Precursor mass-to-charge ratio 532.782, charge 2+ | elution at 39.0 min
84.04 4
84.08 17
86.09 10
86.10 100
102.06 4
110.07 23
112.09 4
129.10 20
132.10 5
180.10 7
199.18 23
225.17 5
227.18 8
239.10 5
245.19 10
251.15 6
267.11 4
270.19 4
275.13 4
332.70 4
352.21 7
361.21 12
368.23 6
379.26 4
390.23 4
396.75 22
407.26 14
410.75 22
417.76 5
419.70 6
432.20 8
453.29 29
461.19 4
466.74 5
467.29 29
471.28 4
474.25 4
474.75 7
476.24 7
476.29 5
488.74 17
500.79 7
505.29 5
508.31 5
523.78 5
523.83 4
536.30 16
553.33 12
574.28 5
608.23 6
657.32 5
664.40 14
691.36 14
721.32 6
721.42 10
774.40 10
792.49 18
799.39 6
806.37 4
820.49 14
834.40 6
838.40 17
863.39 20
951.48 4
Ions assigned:
368.23  y3 +HLV
505.29  y4 +H
691.36  y6 +GE
838.40  y7 +M[Oxidation]
419.70  y7++
951.48  y8 +L
476.24  y8++
227.18  b2 +IL
834.40  b7
474.25  b8++ +L
774.40  y7-CH4SO
199.18  a2
500.79  precursor-CH4SO++
523.78  precursor-H2O++
461.19  int(GEHH)
84.04  imm. E-H2O
86.10  imm. L/I
102.06  imm. E
110.07  imm. H
Rank 1: ILM[Oxidation]GEHHLV (confidence 99%)
PTMs: oxidation on M3
Theoretical neutral mass: 1063.5485 Da
Share of listed intensity explained: 37%
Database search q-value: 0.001
Protein: Cytochrome P450 26B1 (CYP26B1, Q9NR63)
Position in protein: 105-113
Organism: Homo sapiens
Residues whose order the peaks leave open: G4-E5
Probably co-isolated: RLHEKGVLL [z=2] - y1 132.10, y2 245.19, b2 270.19, b3 407.26, b4 536.30, b5 664.40, b6 721.42, b7 820.49

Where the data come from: Organism of origin: Homo sapiens. Sample conditions: run type: fraction series; strain: SK-N-MC expressing HLA-A*02:01; material: cells; health: Ewing sarcoma; treatment: interferon gamma; dose: 100 IU/mL; time: 24 h; extract: HLA class I peptides (bb7.2 immunoprecipitation); fraction: 9. No protease was used to prepare these peptides. Which instrument and fragmentation? Orbitrap Fusion and HCD.